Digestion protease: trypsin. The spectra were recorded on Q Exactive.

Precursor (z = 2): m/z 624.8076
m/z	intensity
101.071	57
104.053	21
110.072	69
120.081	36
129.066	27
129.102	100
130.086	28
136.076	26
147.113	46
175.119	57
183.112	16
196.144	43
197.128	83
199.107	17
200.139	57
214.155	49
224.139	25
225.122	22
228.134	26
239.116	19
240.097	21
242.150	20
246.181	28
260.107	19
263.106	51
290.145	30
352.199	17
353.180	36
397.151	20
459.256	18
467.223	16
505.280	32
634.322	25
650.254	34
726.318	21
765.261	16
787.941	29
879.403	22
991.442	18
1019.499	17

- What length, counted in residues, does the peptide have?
  Peptide length = 10 residues.

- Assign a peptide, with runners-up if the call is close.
  QLQNMEMQVK
Confidence in the match: 99%

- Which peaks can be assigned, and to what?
  101.071	a1
104.053	imm(M)
129.102	y1-H2O
130.086	y1-NH3
147.113	y1
214.155	a2
224.139	b2-H2O
225.122	b2-NH3
242.150	b2
246.181	y2
352.199	b3-H2O
353.180	b3-NH3
467.223	b4-NH3
505.280	y4
634.322	y5
726.318	b6-H2O
879.403	y7

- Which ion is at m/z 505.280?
  That's y4 at m/z 505.280, in other words the last 4 residues (MQVK), charge 1+.

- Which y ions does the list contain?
  y1, y2, y4, y5 and y7.

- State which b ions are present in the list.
  b2.